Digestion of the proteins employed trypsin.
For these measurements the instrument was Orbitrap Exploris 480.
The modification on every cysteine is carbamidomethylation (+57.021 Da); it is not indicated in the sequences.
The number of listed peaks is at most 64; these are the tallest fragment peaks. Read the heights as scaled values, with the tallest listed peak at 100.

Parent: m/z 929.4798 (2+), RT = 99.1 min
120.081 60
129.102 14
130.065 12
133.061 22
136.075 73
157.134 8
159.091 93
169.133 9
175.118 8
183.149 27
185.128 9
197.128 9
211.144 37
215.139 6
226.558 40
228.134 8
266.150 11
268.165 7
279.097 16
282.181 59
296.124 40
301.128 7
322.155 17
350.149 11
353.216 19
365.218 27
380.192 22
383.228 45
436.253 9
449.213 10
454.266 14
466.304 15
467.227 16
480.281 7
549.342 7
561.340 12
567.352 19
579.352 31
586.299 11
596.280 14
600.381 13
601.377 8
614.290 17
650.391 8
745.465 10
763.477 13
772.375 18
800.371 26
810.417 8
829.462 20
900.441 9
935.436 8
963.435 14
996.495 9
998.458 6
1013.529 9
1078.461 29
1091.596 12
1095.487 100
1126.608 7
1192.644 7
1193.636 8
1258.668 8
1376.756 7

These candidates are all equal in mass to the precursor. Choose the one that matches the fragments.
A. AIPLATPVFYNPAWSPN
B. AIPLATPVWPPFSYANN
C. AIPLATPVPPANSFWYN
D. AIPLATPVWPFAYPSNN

C; AIPLATPVPPANSFWYN.

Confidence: secure, 99%
Identified fragments: imm F 120.081 | y1 133.061 | imm Y 136.075 | a2 157.134 | imm W 159.091 | PV-CO internal 169.133 | IP-CO internal 183.149 | b2 185.128 | PV internal 197.128 | IP internal 211.144 | PPA internal 266.150 | y2-NH3 279.097 | b3 282.181 | y2 296.124 | WY-CO internal 322.155 | WY internal 350.149 | VPPA internal 365.218 | PPAN internal 380.192 | PLAT internal 383.228 | b5 466.304 | PPANS internal 467.227 | PLATP internal 480.281 | b6-H2O 549.342 | b6 567.352 | PLATPV internal 579.352 | PPANSF internal 614.290 | b8-H2O 745.465 | b8 763.477 | y9-NH3 1078.461 | y9 1095.487 | b14 1376.756